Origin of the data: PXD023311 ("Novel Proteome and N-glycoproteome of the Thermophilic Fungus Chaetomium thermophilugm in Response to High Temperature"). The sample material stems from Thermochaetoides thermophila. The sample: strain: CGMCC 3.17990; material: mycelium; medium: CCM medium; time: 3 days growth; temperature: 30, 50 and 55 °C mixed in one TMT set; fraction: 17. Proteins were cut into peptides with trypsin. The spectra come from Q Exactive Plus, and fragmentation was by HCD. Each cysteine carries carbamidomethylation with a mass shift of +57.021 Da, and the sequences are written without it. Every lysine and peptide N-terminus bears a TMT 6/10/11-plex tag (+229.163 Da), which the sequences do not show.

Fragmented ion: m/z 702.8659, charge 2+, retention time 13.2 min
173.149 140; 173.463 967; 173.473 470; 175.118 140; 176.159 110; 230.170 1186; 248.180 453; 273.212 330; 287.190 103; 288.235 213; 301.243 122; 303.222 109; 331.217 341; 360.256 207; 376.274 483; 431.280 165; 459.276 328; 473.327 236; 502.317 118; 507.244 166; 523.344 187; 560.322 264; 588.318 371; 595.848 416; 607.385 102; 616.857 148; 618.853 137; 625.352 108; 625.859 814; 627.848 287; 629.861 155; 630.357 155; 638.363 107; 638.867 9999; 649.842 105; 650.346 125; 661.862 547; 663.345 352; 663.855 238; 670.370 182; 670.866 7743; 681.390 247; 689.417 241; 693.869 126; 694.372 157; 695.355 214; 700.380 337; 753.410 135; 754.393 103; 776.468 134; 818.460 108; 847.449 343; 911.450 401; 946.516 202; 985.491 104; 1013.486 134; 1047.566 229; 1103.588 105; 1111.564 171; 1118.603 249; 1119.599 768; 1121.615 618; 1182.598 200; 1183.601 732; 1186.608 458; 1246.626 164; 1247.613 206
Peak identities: y1 +K at 376.274 | y2 +F at 523.344 | b1 +T at 331.217 | b2 +Q at 459.276 | b3 +E at 588.318 | y4-CH4SO at 753.410 | a1 at 303.222 | a2 at 431.280 | a3 at 560.322 | precursor-CH4SO++ at 670.866 | whole tag at 230.170
Suggested sequence: TQEM[Oxidation]M[Oxidation]FK [probable, 90%]
Modifications: oxidation on M4 and oxidation on M5 | Elemental formula: C55[13C]8H103N11[15N]2O18S2 | Calculated monoisotopic mass: 1403.7195 Da | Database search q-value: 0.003 | Protein: Dihydrolipoamide acetyltransferase component of pyruvate dehydrogenase complex (CTHT_0009610, G0S0D3) | Location: 274-280 | Organism: Chaetomium thermophilum | Neutral mass: 1403.717 Da | Order taken from the database: none